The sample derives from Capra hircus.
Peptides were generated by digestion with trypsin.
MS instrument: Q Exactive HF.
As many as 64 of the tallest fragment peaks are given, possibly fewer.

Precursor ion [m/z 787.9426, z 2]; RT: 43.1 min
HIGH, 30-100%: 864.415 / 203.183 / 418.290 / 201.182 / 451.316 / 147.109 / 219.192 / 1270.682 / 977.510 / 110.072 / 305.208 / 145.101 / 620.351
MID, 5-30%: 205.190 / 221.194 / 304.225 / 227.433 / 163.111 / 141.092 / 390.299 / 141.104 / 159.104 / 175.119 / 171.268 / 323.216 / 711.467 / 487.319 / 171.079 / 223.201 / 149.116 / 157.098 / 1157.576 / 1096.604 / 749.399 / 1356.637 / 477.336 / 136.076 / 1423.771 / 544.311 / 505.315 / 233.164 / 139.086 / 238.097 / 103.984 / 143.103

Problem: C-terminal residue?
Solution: It is lysine (K).

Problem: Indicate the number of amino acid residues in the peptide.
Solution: The peptide is 8 residues long.

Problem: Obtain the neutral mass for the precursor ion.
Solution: Applying (m/z − 1.00728) × 2 yields 1573.871 Da.

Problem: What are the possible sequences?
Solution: [iTRAQ8plex]-LSDEDLFK[iTRAQ8plex]
Est. probability: 98%
Other contenders: -

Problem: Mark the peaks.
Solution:
451.316 → y1
711.467 → y3
1157.576 → y7
418.290 → b1
620.351 → b3
749.399 → b4
864.415 → b5
977.510 → b6
487.319 → b2-H2O
390.299 → a1
477.336 → a2
305.208 → intact tag